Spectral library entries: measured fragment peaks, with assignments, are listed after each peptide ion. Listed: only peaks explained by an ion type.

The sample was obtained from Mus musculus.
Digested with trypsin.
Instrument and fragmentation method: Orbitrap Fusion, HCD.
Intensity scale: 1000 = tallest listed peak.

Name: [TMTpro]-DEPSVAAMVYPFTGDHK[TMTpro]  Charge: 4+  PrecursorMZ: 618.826
m/z 104.053 I 190 (M immonium); m/z 120.081 I 158 (F immonium); m/z 136.076 I 209 (Y immonium); m/z 203.085 I 175 (internal AM); m/z 305.216 I 233 (whole tag); m/z 420.243 I 171 (b1); m/z 431.243 I 312 (y5++); m/z 451.322 I 757 (y1)
m/z 544.297 I 133 (y7-H2O++); m/z 549.286 I 545 (b2); m/z 553.304 I 800 (y7++); m/z 588.380 I 361 (y2); m/z 634.837 I 456 (y8++); m/z 715.361 I 1000 (b4-H2O); m/z 733.371 I 534 (b4); m/z 749.893 I 133 (y10++)
m/z 760.432 I 233 (y4); m/z 832.437 I 143 (b5); m/z 861.479 I 164 (y5); m/z 903.474 I 201 (b6); m/z 974.512 I 209 (b7); m/z 1105.597 I 313 (y7); m/z 1268.665 I 157 (y8)
How sure: 99%

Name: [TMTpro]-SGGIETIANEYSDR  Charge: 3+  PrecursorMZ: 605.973
m/z 102.055 I 163 (E immonium); m/z 136.076 I 113 (Y immonium); m/z 175.119 I 380 (y1); m/z 305.216 I 93 (whole tag); m/z 315.130 I 80 (internal ANE); m/z 360.152 I 77 (y3-NH3); m/z 377.179 I 96 (y3); m/z 506.292 I 779 (b3)
m/z 540.243 I 381 (y4); m/z 591.380 I 258 (a4); m/z 619.376 I 747 (b4); m/z 669.287 I 166 (y5); m/z 748.419 I 604 (b5); m/z 766.303 I 77 (y6-NH3); m/z 783.329 I 537 (y6); m/z 831.456 I 482 (b6-H2O)
m/z 837.339 I 159 (y7-NH3); m/z 849.466 I 426 (b6); m/z 854.366 I 1000 (y7); m/z 967.451 I 180 (y8); m/z 1068.501 I 144 (y9)
How sure: 99%

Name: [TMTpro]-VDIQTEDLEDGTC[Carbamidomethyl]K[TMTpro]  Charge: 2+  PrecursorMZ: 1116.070
m/z 305.215 I 233 (whole tag); m/z 376.290 I 219 (a1); m/z 404.285 I 589 (b1); m/z 451.322 I 503 (y1); m/z 519.312 I 987 (b2); m/z 604.400 I 203 (a3); m/z 611.352 I 312 (y2); m/z 632.396 I 368 (b3)
m/z 760.457 I 563 (b4); m/z 769.422 I 1000 (y4); m/z 884.448 I 234 (y5); m/z 1013.488 I 177 (y6); m/z 1105.579 I 388 (b7); m/z 1107.069 I 240 (precursor-H2O++); m/z 1126.578 I 348 (y7); m/z 1347.692 I 188 (b9)
m/z 1462.722 I 241 (b10)
How sure: 99%

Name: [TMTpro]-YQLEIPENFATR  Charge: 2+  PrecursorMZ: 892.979
m/z 120.081 I 308 (F immonium); m/z 175.119 I 415 (y1); m/z 305.215 I 250 (whole tag); m/z 341.146 I 201 (internal PEN); m/z 440.285 I 236 (a1); m/z 468.279 I 576 (b1); m/z 488.215 I 117 (internal PENF); m/z 591.290 I 119 (y5-NH3)
m/z 596.338 I 383 (b2); m/z 608.316 I 468 (y5); m/z 681.427 I 126 (a3); m/z 709.421 I 258 (b3); m/z 817.384 I 167 (y7-NH3); m/z 834.412 I 1000 (y7); m/z 838.464 I 911 (b4); m/z 883.978 I 121 (precursor-H2O++)
m/z 884.466 I 212 (precursor-NH3++); m/z 947.496 I 627 (y8); m/z 951.549 I 692 (b5); m/z 1076.537 I 363 (y9); m/z 1189.621 I 371 (y10); m/z 1300.649 I 177 (y11-NH3); m/z 1317.681 I 394 (y11)
How sure: 99%